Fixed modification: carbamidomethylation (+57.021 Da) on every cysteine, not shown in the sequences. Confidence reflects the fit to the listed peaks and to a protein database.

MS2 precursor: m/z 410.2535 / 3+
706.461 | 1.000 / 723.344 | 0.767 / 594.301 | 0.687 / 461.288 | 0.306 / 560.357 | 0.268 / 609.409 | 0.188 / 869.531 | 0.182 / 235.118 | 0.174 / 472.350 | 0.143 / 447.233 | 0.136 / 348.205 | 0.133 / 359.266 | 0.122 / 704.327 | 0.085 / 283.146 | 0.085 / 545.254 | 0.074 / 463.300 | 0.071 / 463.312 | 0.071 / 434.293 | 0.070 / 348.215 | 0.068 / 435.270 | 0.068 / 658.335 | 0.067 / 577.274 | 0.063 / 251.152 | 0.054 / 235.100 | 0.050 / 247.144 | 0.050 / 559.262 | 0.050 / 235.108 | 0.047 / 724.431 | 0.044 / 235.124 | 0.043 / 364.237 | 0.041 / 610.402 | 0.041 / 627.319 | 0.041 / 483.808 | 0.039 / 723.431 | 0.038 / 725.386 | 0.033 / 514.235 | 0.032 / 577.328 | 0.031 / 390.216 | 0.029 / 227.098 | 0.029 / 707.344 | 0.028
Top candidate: LVFYPHILVK
Estimated confidence: 99%
Modifications: none; Elemental formula: C63H97N13O12; Calculated mass: 1227.7380 Da; Precursor mass error: +0.6 ppm; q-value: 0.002; Residues whose order the peaks leave open: L1-F3, L8-K10
Ions assigned: int PHI (348.205); y3 (359.266); int HIL (364.237); y7 2+ (435.270); int PHIL (461.288); y4 (472.350); int FYPH (545.254); int PHILV (560.357); y5 (609.409); y6 (706.461); y7 (869.531)

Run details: The sample material stems from Adineta vaga. Recorded for this sample: material: whole animal soluble protein extract. Digestion of the proteins employed trypsin. MS instrument: timsTOF Pro.